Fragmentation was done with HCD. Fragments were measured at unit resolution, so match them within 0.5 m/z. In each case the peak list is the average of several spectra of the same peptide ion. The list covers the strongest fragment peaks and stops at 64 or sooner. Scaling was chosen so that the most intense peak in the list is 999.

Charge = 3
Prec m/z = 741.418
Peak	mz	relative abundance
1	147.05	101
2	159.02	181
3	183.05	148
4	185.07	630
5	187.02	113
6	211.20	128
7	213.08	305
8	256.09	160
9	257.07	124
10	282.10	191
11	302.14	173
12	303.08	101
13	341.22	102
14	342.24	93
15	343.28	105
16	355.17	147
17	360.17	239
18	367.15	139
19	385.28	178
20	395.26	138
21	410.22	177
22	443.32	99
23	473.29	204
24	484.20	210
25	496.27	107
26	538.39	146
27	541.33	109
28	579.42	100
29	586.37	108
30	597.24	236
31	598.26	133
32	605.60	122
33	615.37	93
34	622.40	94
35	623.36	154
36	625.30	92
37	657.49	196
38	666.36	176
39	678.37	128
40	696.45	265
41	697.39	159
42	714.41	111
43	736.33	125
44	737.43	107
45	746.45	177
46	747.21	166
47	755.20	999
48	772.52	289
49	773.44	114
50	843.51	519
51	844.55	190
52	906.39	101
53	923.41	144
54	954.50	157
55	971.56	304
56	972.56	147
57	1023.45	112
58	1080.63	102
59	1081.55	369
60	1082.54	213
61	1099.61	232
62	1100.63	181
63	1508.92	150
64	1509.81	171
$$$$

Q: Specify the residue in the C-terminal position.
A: Lysine, i.e. K.

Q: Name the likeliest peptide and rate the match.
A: VIETATVPLAQQQADALLNVK
P(correct): 0.99

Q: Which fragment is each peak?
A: {"755.20": "y14^2+", "185.07": "a2", "843.51": "y8", "213.08": "b2", "971.56": "y9", "772.52": "y7", "696.45": "b7-18", "360.17": "y3", "597.24": "b6-18", "1099.61": "y10", "473.29": "y4", "657.49": "y6", "844.55": "y8 iso1", "1100.63": "y10 iso1", "1509.81": "y14 iso1", "954.50": "y9-17", "1508.92": "y14", "972.56": "y9 iso1", "773.44": "y7 iso1", "714.41": "b7", "541.33": "y10-18^2+", "586.37": "y5", "496.27": "b5-18", "147.05": "y1", "443.32": "b4", "615.37": "b6"}

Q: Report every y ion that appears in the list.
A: y1, y3, y4, y5, y6, y7, y8, y9, y10 and y14.

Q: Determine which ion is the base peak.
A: m/z 755.20, ion y14^2+, the last 14 residues (PLAQQQADALLNVK), charge 2+.

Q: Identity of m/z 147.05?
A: m/z 147.05 corresponds to y1, i.e. the last residue (K), charge 1+.